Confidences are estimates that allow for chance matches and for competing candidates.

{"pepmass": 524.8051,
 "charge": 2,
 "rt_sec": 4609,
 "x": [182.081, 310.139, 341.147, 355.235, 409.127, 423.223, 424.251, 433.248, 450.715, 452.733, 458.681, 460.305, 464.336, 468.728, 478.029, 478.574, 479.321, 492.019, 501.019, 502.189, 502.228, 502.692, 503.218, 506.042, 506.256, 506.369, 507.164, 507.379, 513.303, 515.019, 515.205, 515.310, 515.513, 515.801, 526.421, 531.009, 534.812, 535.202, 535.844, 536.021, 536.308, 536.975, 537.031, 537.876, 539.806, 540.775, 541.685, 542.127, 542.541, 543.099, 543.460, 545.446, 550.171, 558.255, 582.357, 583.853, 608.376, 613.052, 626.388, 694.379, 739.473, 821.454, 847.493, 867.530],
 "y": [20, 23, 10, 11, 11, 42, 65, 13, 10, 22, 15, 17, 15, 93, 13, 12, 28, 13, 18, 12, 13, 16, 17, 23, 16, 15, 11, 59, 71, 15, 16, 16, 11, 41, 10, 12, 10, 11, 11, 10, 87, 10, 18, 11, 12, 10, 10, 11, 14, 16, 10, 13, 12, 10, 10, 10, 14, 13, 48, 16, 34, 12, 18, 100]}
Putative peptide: LLQGTILQY, probability 0.98
Precursor mass error: -0.8 ppm
Matched intensity: 37%
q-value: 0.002
Fragment matches: 182.08 (y1+), 310.14 (y2+), 355.24 (b3+), 423.22 (y3+), 513.30 (b5+), 515.80 (precursor-H2O++), 536.31 (y4+), 608.38 (b6-H2O+), 626.39 (b6+), 694.38 (y6+), 739.47 (b7+), 867.53 (b8+)

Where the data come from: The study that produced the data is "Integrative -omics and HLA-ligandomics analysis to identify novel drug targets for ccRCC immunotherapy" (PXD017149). In terms of species, the sample is from Homo sapiens. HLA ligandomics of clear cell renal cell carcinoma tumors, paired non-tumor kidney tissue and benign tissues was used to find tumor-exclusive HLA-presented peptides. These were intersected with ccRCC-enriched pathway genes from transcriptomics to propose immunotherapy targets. The sample: material: non-tumor kidney tissue; clinical group: non-tumor tissue of ccRCC patient. No protease digestion was performed before the peptides were measured. The fragmentation method was CID, and the measurements were made on LTQ Orbitrap.